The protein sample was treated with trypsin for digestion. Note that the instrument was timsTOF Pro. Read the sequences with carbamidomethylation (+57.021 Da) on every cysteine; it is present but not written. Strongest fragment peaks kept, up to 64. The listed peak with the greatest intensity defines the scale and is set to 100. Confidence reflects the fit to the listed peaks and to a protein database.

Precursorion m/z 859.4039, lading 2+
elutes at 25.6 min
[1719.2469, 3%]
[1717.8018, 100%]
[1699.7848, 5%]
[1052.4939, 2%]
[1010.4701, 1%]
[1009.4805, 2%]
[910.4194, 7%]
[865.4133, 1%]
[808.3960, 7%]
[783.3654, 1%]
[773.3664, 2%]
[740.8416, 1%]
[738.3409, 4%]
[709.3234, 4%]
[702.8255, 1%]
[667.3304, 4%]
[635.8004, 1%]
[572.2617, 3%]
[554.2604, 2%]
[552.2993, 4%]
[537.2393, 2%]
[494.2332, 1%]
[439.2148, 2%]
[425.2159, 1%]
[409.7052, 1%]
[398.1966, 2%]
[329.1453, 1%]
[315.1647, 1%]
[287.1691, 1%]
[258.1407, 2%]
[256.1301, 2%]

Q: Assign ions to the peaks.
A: p 1717.8018 | b9 808.3960 | y8 910.4194 | y4 552.2993 | b8 709.3234 | y5 667.3304 | b7 572.2617 | b7-H2O 554.2604 | y2-H2O 258.1407 | y9 1009.4805 | y3 439.2148 | y15(2+) 773.3664 | int. AGAE 329.1453 | b6-H2O 425.2159 | b10 865.4133 | a4 287.1691 | b4 315.1647

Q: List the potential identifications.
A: ATAAGAEHVGADDLYEK
Match confidence: 99%
Competing matches: none

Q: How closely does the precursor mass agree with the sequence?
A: m/z calculated: 859.4050. Resulting error: -1.3 ppm.